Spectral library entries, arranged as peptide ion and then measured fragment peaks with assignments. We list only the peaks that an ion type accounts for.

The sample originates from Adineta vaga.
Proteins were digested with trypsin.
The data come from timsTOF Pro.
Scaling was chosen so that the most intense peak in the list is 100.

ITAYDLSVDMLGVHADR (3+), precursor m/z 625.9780
350.137 22 internal AYD
361.182 24 y3
498.243 30 y4
546.258 26 b5-H2O
556.782 23 y10^2
597.313 34 y5
654.334 100 y6
656.842 16 y12^2
657.341 18 y12^2 M+1
767.418 25 y7
795.883 17 y14^2
831.402 27 y15^2
898.453 25 y8
1013.487 83 y9
Probability: 0.99

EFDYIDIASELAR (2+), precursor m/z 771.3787
249.126 5 a2
263.103 4 internal FD
279.099 4 internal DY
374.134 9 b3-H2O
392.145 24 b3
392.182 4 internal DYI
426.167 4 internal FDY
488.280 5 y4
507.209 3 internal DYID
527.213 16 a4
537.196 10 b4-H2O
555.206 20 b4
575.315 22 y5
640.300 7 a5
646.354 65 y6
650.285 7 b5-H2O
668.287 4 b5
759.437 26 y7
765.313 4 b6-H2O
783.317 8 b6
874.461 100 y8
987.550 38 y9
1150.608 13 y10
1265.629 9 y11
Probability: 0.99

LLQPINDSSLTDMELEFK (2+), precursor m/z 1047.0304
294.183 11 y2
355.234 44 b3
440.213 11 internal PIND
536.309 15 y4
565.371 16 b5
665.350 13 y5
679.413 14 b6
869.912 77 y15^2
870.420 100 y15^2 M+1
911.414 11 y7
924.942 24 y16-H2O^2
933.942 38 y16^2
934.445 47 y16^2 M+1
1012.465 14 y8
1038.522 32 precursor-NH3^2
Probability: 0.99